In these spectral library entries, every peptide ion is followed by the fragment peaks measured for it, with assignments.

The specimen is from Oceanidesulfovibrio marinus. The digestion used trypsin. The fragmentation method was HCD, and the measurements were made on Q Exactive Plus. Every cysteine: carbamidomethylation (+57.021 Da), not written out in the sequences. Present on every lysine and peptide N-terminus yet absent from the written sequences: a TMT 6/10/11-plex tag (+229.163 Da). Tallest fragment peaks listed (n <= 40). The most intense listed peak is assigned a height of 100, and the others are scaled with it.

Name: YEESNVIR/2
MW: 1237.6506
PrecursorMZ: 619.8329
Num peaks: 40
110.0714 8
136.0756 6 immonium Y
141.1020 17
154.9531 7
154.9613 6
158.0920 10 y1-NH3
169.0968 20
175.1187 100 y1
187.0708 8
221.0123 12
230.1698 45 tag ion
232.1398 6
248.1800 10
271.1758 16 y2-NH3
365.2382 7 a1
376.2742 6
393.2324 10 b1
499.2973 6
522.2766 12 b2
565.8181 6
587.3210 11
587.8137 12
588.3508 16 y5
597.9803 10
598.3093 6
598.8202 6
610.8270 14 precursor-H2O²⁺
651.3169 15 b3
717.3876 9 y6
718.3757 7
738.3519 6 b4
846.4310 10 y7
852.3925 39 b5
951.4609 34 b6
970.4263 5
1009.4954 9
1064.5400 13 b7
1080.5283 20
1081.5310 37
1084.5380 17
Certainty: confident